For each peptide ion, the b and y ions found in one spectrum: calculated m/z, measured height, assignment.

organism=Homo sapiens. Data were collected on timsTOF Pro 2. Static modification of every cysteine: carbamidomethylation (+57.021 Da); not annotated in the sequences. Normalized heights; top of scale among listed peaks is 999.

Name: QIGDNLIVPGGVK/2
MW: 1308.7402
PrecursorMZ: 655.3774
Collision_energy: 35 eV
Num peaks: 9
457.277 860 y5
556.345 703 y6
641.325 407 b6
669.429 647 y7
782.513 999 y8
853.478 703 b8
896.556 472 y9
1068.605 684 y11
1181.689 740 y12

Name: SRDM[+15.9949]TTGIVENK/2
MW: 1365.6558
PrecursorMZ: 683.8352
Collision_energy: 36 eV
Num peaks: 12
261.156 839 y2
390.198 592 y3
489.267 679 y4
607.250 900 b5
659.372 826 y6
708.298 913 b6
765.320 999 b7
878.404 715 b8
977.472 715 b9
1106.515 308 b10
1123.530 703 y10
1220.558 247 b11

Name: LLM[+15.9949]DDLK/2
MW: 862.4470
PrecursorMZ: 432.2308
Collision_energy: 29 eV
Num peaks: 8
227.175 941 b2
260.197 717 y2
375.224 711 y3
489.238 416 b4
490.251 519 y4
604.265 243 b5
637.286 967 y5
750.370 999 y6

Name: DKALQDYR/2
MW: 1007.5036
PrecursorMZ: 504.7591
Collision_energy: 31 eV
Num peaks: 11
244.129 154 b2
315.166 211 b3
338.182 200 y2
428.250 289 b4
453.209 200 y3
556.309 189 b5
581.268 364 y4
671.336 173 b6
694.352 489 y5
765.389 999 y6
834.399 192 b7

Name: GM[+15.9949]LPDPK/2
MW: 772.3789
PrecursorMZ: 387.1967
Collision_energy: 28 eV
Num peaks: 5
205.064 464 b2
244.166 503 y2
359.193 294 y3
456.245 999 y4
569.329 699 y5

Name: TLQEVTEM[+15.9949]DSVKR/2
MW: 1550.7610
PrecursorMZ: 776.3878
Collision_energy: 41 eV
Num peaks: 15
303.214 689 y2
343.198 999 b3
472.240 810 b4
489.314 723 y4
571.309 362 b5
604.341 706 y5
751.377 482 y6
801.399 465 b7
880.419 207 y7
981.467 956 y8
1063.461 422 b9
1080.535 379 y9
1209.578 379 y10
1249.562 482 b11
1337.637 439 y11

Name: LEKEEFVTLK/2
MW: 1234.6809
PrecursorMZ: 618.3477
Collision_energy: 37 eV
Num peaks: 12
243.134 588 b2
361.245 495 y3
460.313 280 y4
500.271 458 b4
607.381 448 y5
736.424 999 y6
776.383 215 b6
865.467 486 y7
875.451 486 b7
976.499 215 b8
993.562 728 y8
1122.604 821 y9

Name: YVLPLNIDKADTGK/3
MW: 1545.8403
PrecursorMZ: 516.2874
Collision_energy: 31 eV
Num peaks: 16
263.139 526 b2
305.182 683 y3
376.223 706 b3
420.209 729 y4
473.276 526 b4
481.251 999 y9++
491.246 300 y5
537.793 714 y10++
586.320 886 y11++
619.341 315 y6
642.862 451 y12++
734.368 668 y7
847.452 518 y8
961.495 368 y9
1074.579 390 y10
1171.632 533 y11